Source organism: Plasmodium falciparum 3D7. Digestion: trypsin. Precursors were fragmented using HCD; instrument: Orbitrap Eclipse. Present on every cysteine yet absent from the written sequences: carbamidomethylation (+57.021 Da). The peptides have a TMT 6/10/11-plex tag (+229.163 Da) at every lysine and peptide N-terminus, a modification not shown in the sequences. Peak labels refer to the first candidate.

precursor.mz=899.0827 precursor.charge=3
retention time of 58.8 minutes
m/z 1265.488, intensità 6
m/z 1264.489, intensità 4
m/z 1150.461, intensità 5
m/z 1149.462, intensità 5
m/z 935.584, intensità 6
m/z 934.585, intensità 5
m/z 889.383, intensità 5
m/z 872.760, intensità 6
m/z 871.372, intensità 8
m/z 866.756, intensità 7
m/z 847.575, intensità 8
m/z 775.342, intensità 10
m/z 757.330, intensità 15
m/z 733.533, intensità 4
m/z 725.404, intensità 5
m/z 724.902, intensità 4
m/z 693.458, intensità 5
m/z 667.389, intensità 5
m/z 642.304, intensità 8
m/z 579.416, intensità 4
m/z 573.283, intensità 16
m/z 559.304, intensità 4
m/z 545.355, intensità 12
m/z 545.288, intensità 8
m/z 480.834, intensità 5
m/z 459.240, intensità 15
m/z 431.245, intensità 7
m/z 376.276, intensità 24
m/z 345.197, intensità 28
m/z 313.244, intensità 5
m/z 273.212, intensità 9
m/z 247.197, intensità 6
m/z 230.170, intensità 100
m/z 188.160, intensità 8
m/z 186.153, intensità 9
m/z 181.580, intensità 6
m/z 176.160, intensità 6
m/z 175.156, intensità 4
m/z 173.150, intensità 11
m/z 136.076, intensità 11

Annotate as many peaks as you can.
{"y_1 +K": 376.276, "y_2 +K": 733.533, "y_3 +N": 847.575, "y_4(2+) +L": 480.834, "y_5(2+) +E": 545.355, "y_7(2+) +ED": 667.389, "y_8(2+) +D": 724.902, "b_1 +D": 345.197, "b_2 +N": 459.240, "b_3 +N": 573.283, "b_4-H3PO4": 642.304, "b_5-H3PO4": 757.330, "b_6-H3PO4": 871.372, "b_8-H3PO4": 1149.462, "b_9-H3PO4": 1264.489, "a_2": 431.245, "a_3": 545.288, "Y immonium": 136.076, "intact tag": 230.170, "y_8(2+)+i": 725.404, "b_8-H3PO4+i": 1150.461, "b_9-H3PO4+i": 1265.488}

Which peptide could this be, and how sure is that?
DNNS[+79.9663]DNYDDEDELNKK
Assignment confidence: 0.90
Competing matches: DNNSDNY[+79.9663]DDEDELNKK (prob. 0.10)
These differ only in where the modification sits.

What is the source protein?
Phosducin-like protein 1, putative (PF3D7_0516400, Q8I3U4), residues 264 to 279.

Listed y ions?
y1, y2, y3, y4, y5, y7 and y8.

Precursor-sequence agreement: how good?
The mass error is -0.1 ppm, as the calculated m/z is 899.0828.